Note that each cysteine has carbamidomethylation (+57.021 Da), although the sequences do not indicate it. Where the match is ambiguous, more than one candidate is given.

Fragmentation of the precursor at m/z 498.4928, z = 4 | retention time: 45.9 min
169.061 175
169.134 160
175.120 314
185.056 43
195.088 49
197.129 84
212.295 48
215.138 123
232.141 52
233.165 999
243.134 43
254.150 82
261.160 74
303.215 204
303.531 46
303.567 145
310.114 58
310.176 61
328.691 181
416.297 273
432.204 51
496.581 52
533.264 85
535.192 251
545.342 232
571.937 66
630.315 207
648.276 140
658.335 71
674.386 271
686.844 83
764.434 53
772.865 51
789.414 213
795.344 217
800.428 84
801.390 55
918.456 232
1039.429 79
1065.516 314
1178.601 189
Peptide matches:
1. FIEGGDGHLFEDEEIKR (99%)
Chemical formula: C88H131N23O30
Calculated monoisotopic mass: 1989.9432 Da
Error: -0.6 ppm
Bonds covered: 15 of 16
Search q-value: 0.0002
From protein: Periostin (POSTN, Q15063)
Position in protein: 790-806
Protein's organism: Homo sapiens
Ion assignments: y1+ (175.120), int(GH) (195.088), int(IE-CO) (215.138), a2+ (233.165), int(IE) (243.134), b2+ (261.160), y2+ (303.215), int(DGH) (310.114), y5-H2O++ (328.691), y3+ (416.297), y12+++ (496.581), y8++ (533.264), y4+ (545.342), y10++ (658.335), y5+ (674.386), y11++ (686.844), y13++ (772.865), y6+ (789.414), b8-H2O+ (795.344), y14++ (801.390), y7+ (918.456), y8+ (1065.516), y9+ (1178.601)

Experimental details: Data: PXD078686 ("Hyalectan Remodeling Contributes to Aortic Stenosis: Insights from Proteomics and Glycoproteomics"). Organism: Homo sapiens. Human aortic valve leaflets from heart transplant donors (controls) and from patients with calcific aortic valve disease, the latter split into noncalcified and calcified regions, were profiled by extracellular matrix proteomics to study hyalectan remodelling. This dataset holds the guanidine hydrochloride (core matrisome) extracts. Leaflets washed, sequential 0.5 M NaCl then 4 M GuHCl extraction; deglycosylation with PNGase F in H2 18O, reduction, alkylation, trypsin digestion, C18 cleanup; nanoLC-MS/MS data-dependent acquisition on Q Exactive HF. The sample: material: aortic valve leaflet; extract: 4 M guanidine hydrochloride extract (core matrisome), deglycosylated. The digest was prepared with trypsin. The fragmentation method was HCD, and the measurements were made on Q Exactive HF.